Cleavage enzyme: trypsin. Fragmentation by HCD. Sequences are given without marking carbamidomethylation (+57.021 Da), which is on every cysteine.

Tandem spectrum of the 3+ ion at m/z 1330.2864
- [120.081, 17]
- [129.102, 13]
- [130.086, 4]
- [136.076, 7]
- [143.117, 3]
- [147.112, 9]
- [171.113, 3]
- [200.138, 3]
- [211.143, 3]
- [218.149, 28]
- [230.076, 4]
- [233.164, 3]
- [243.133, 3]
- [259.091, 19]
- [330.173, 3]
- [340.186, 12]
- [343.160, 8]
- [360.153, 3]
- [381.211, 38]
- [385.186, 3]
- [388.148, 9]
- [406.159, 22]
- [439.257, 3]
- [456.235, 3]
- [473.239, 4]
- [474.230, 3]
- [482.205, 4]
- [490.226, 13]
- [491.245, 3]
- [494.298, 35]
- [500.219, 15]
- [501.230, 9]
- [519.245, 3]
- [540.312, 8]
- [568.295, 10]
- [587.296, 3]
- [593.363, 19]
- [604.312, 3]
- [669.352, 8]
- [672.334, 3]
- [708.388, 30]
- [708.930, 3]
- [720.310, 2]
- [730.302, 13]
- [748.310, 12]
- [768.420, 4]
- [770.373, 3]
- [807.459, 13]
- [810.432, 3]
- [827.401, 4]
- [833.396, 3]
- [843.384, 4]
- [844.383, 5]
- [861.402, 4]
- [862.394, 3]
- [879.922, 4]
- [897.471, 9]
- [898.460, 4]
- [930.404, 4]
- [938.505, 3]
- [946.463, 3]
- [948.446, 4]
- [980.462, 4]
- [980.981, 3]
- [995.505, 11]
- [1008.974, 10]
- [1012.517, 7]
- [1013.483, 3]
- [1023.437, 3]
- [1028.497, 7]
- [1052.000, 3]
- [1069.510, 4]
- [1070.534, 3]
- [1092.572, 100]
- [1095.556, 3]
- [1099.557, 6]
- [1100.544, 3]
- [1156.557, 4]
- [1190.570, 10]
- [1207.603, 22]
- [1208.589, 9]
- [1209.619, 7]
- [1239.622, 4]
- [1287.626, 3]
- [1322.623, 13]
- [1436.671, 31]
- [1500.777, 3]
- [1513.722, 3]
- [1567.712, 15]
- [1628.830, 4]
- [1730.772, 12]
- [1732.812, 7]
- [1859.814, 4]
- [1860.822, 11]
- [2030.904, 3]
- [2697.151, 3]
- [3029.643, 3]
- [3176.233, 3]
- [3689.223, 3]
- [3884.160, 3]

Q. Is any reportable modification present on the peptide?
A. No reportable modification.

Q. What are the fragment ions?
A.
mz,ion
147.112,y1+
218.149,y2+
381.211,y3+
494.298,y4+
593.363,y5+
708.388,y6+
807.459,y7+
938.505,y8+
995.505,y9+
1092.572,y10+
1207.603,y11+
604.312,y11++
1322.623,y12+
1436.671,y13+
1567.712,y14+
1730.772,y15+
1859.814,y16+
930.404,y16++
259.091,b2+
406.159,b3+
519.245,b4+
748.310,b6+
861.402,b7+
948.446,b8+
1190.570,b11+
1287.626,b12+
1628.830,b15+
980.462,b18++
1008.974,b19++
129.102,y1-H2O+
130.086,y1-NH3+
200.138,y2-H2O+
388.148,b3-H2O+
501.230,b4-H2O+
730.302,b6-H2O+
843.384,b7-H2O+
844.383,b7-NH3+
491.245,a4+
143.117,internal GI-CO
171.113,internal GI
211.143,internal PL
230.076,internal ND
243.133,internal LE
340.186,internal PLE
343.160,internal IND
439.257,internal PLEV
490.226,internal FIND
500.219,internal PGMVD
568.295,internal PLEVE
120.081,imm. F
136.076,imm. Y

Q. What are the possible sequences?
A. EEFINDISGGKPLEVEMAGIEYMNDDPGMVDVLYAK (99%)